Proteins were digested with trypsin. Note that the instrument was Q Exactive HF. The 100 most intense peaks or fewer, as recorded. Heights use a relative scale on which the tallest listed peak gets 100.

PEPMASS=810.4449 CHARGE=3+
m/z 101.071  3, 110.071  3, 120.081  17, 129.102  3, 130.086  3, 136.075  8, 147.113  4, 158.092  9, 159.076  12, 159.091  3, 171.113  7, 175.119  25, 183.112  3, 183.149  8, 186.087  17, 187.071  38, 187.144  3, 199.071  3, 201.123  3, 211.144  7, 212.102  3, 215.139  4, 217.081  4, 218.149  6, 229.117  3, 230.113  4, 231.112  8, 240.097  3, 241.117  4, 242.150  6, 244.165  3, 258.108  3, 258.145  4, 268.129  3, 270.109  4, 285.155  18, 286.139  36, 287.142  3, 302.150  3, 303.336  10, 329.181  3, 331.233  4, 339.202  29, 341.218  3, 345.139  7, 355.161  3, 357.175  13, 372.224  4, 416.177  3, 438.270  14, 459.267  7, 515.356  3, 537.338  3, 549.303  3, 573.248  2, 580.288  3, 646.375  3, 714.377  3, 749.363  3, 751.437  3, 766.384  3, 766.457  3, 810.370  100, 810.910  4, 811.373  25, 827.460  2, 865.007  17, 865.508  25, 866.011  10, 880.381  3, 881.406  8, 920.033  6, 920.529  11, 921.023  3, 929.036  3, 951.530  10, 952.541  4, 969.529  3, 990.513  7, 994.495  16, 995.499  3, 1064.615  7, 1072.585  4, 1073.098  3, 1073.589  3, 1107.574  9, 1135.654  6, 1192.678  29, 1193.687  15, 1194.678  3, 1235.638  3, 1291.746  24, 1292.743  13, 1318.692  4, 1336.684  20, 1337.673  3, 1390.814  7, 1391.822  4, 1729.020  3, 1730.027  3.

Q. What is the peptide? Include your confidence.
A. DAVASEQPLQVVGAINANHALLAK, very high

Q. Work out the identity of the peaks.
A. immonium Q (101.07), immonium H (110.07), y1-H2O (129.10), y1-NH3 (130.09), y1 (147.11), a2 (159.08), b2 (187.07), y2-NH3 (201.12), y2 (218.15), internal-AVA (242.15), a3 (258.15), b3-H2O (268.13), b3 (286.14), b3 isotope (287.14), a4 (329.18), y3 (331.23), internal-QPL (339.20), internal-LQV (341.22), internal-SEQ (345.14), internal-EQP (355.16), b4 (357.18), internal-ASEQ (416.18), internal-PLQV (438.27), y5 (515.36), internal-PLQVV (537.34), b6 (573.25), y13²⁺ (646.38), y7 (766.46), y17²⁺ (865.01), y17²⁺ isotope (865.51), y17²⁺ 2nd isotope (866.01), y18-NH3²⁺ (920.53), y18-NH3²⁺ isotope (921.02), y18²⁺ (929.04), y9 (951.53), y9 isotope (952.54), y10 (1064.62), y21²⁺ (1072.59), y11 (1135.65), y12 (1192.68), y12 isotope (1193.69), y13 (1291.75), y13 isotope (1292.74), y14 (1390.81), y14 isotope (1391.82), y17 (1729.02), y17 isotope (1730.03)

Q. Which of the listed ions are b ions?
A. b2, b3, b4 and b6.

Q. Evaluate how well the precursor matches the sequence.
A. The calculated m/z equals 810.4431; accordingly, the error equals +2.2 ppm.

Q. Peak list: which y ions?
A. y1, y2, y3, y5, y7, y9, y10, y11, y12, y13, y14, y17, y18 and y21.

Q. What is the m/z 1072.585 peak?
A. That peak, m/z 1072.585, is y21²⁺: the last 21 residues (ASEQPLQVVGAINANHALLAK), charge 2+.